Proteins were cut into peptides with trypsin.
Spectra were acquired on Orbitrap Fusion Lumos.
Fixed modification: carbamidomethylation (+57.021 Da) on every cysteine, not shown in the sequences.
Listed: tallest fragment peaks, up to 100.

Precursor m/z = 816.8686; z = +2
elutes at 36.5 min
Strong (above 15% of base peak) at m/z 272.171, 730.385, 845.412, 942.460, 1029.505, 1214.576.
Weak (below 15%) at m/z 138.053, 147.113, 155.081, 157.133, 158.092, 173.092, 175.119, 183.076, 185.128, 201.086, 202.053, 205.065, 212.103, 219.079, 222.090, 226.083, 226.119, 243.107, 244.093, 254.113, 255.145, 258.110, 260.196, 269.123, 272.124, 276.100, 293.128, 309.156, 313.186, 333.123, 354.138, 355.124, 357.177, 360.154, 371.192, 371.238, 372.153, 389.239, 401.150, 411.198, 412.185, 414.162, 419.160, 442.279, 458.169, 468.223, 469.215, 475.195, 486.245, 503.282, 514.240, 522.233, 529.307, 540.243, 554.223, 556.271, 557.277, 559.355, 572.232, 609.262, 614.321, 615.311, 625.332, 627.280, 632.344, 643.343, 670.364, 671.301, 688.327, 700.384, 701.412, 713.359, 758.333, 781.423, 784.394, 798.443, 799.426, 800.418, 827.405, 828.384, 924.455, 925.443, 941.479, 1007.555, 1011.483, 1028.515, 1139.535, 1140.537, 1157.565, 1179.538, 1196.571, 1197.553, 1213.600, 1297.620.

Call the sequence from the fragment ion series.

Charge 2+ and m/z 816.8686 put the neutral mass of the precursor at 1631.723 Da.

y ladder (C-terminus first), start = water + proton (19.018):
y1 175.119: +156.101 = R
y2 272.171: +97.052 = P
y3 371.238: +99.067 = V
y4 442.279: +71.041 = A
y5 529.307: +87.028 = S
y6 643.343: +114.036 = N
y7 730.385: +87.042 = S
y8 845.412: +115.027 = maybe D
y9 942.460: +97.048 = P
y10 1029.505: +87.045 = S
y11 1157.565: +128.060 = Q
y12 1214.576: +57.011 = G
Between the last y ion and the whole peptide (MH+): 418.15 = a stretch of undetermined residues

Starting from a proton (1.007), the b series reads from the N-terminus:
b2 201.086: +200.079 = a mass that would fit A + E
b3 272.124: +71.038 = A
b4 419.160: +147.036 = M(+15.99)

Reading, N- to C-terminus: {200.079}AM(+15.99)GQSP{115.027}SNSAVPR (unresolved stretches are given as masses).

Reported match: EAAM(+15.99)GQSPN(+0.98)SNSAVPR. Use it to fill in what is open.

EA accounts for the 200.079 gap (calc. 200.080).
N(+0.98) accounts for the 115.027 gap (calc. 115.027).
Peptide mass: 1631.721 Da (calculated).

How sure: 99%
Peaks accounted for:
* 158.092 = y1-NH3
* 173.092 = a2
* 175.119 = y1
* 183.076 = b2-H2O
* 201.086 = b2
* 205.065 = int M(+15.99)G
* 219.079 = int AM(+15.99)
* 254.113 = b3-H2O
* 255.145 = y2-NH3
* 272.124 = b3
* 272.171 = y2
* 276.100 = int AM(+15.99)G
* 333.123 = int M(+15.99)GQ
* 360.154 = int SNSA
* 371.238 = y3
* 401.150 = b4-H2O
* 412.185 = b5-CH4SO
* 414.162 = int PN(+0.98)SN
* 419.160 = b4
* 442.279 = y4
* 458.169 = b5-H2O
* 529.307 = y5
* 540.243 = b6-CH4SO
* 572.232 = int PN(+0.98)SNSA
* 625.332 = y6-H2O
* 643.343 = y6
* 713.359 = y7-NH3
* 730.385 = y7
* 827.405 = y8-H2O
* 828.384 = y8-NH3
* 845.412 = y8
* 924.455 = y9-H2O
* 925.443 = y9-NH3
* 942.460 = y9
* 1011.483 = y10-H2O
* 1029.505 = y10
* 1139.535 = y11-H2O
* 1140.537 = y11-NH3
* 1157.565 = y11
* 1196.571 = y12-H2O
* 1197.553 = y12-NH3
* 1214.576 = y12
* 1297.620 = y13-CH4SO